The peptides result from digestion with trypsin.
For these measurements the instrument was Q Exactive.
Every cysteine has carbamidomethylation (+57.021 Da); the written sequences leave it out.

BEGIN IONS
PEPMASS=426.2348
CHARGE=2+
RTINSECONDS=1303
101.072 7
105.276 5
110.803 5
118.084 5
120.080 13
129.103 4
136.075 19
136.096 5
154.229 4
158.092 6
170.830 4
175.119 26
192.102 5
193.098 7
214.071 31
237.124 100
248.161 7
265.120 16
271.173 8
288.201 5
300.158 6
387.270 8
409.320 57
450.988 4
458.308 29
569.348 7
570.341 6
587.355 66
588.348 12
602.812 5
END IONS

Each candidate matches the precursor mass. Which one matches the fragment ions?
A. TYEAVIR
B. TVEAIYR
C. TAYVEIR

A fits best. Looking at matched b and y ions, we get 6 for A, 1 for B and 2 for C.

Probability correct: 99%
Assignments: 175.119 is y1, 288.201 is y2, 387.270 is y3, 458.308 is y4, 587.355 is y5, 265.120 is b2, 158.092 is y1-NH3, 271.173 is y2-NH3, 569.348 is y5-H2O, 237.124 is a2, 136.075 is Y immonium